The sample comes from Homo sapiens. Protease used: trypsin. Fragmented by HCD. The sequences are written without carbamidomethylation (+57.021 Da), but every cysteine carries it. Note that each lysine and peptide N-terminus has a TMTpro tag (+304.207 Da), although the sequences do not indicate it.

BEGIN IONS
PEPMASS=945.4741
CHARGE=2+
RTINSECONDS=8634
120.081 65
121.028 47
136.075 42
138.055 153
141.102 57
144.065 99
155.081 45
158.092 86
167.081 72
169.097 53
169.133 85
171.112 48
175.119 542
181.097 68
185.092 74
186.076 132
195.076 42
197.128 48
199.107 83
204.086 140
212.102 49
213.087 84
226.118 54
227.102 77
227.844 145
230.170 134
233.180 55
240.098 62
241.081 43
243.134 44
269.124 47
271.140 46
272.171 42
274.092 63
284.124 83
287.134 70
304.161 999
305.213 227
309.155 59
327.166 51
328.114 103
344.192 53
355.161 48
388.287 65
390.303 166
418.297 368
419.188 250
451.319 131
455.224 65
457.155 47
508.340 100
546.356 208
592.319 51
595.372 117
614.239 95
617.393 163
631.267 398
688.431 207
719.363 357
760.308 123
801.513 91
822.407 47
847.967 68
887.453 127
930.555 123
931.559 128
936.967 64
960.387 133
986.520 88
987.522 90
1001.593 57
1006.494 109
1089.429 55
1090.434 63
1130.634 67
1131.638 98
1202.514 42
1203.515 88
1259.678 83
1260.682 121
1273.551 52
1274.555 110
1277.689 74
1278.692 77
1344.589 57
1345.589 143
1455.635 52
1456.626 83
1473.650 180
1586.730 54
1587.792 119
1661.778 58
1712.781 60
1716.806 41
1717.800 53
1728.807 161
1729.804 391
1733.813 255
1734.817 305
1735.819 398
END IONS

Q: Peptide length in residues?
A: The peptide has 14 residues.

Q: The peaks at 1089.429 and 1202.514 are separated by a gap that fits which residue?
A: The separation is 113.085, consistent with leucine or isoleucine (L/I) at residue mass 113.084.

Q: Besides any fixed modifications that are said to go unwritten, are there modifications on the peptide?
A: None to report.

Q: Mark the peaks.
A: 175.12 y1; 304.16 y2; 419.19 y3; 631.27 y5; 760.31 y6; 960.39 y8; 1089.43 y9; 1202.51 y10; 1273.55 y11; 1344.59 y12; 418.30 b1; 546.36 b2; 617.39 b3; 688.43 b4; 801.51 b5; 930.56 b6; 1001.59 b7; 1130.63 b8; 1259.68 b9; 158.09 y1-NH3; 287.13 y2-NH3; 614.24 y5-NH3; 390.30 a1; 936.97 precursor-NH3++; 271.14 internal QAA; 328.11 internal PDD; 457.16 internal EPDD; 305.21 tag ion; 931.56 b6 iso1; 1090.43 y9 iso1; 1260.68 b9 iso1

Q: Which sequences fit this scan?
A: LQAALEAEEPDDER (99%)

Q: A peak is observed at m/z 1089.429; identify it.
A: Peak m/z 1089.429 -> y9: the last 9 residues (EAEEPDDER), charge 1+.